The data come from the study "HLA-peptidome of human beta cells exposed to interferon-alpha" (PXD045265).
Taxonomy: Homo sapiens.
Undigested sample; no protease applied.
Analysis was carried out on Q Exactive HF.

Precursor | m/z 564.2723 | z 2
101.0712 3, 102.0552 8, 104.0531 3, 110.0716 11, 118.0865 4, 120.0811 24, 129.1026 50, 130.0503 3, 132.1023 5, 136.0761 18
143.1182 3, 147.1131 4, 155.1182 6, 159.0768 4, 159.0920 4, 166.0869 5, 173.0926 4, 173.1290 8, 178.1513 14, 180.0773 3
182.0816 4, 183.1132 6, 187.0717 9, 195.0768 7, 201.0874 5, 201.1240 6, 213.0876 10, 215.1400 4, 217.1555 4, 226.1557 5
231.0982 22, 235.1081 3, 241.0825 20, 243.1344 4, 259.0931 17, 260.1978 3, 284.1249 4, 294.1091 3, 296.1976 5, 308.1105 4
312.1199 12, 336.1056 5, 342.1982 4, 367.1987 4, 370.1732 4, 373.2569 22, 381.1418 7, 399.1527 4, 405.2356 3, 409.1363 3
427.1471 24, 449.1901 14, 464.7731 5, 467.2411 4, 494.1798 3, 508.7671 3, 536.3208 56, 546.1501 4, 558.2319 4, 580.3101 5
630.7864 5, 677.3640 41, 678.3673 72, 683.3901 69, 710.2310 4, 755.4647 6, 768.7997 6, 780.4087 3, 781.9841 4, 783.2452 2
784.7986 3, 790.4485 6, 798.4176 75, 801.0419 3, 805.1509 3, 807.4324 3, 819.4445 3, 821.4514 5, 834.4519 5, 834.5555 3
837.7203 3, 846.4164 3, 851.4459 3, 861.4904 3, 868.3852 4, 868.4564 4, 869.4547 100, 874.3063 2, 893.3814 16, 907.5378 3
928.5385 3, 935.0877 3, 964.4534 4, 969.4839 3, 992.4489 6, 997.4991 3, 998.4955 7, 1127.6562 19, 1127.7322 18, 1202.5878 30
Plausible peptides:
  EEADFYRVV (firm)
Molecular formula: C51H74N12O17 | Monoisotopic mass: 1126.5295 Da
Peak assignments: {"y1": 118.0865, "y2": 217.1555, "y3": 373.2569, "y4": 536.3208, "y5": 683.3901, "y5²⁺": 342.1982, "y6": 798.4176, "y7": 869.4547, "y8": 998.4955, "b2": 259.0931, "y6-H2O": 780.4087, "y7-H2O": 851.4459, "b2-H2O": 241.0825, "b3-H2O": 312.1199, "b4-H2O": 427.1471, "b7-H2O": 893.3814, "b8-H2O": 992.4489, "a1": 102.0552, "a2": 231.0982, "internal-AD-CO": 159.0768, "internal-EA-CO": 173.0926, "internal-AD": 187.0717, "internal-EA": 201.0874, "internal-FYR": 467.2411, "Imm-F": 120.0811, "Imm-Y": 136.0761}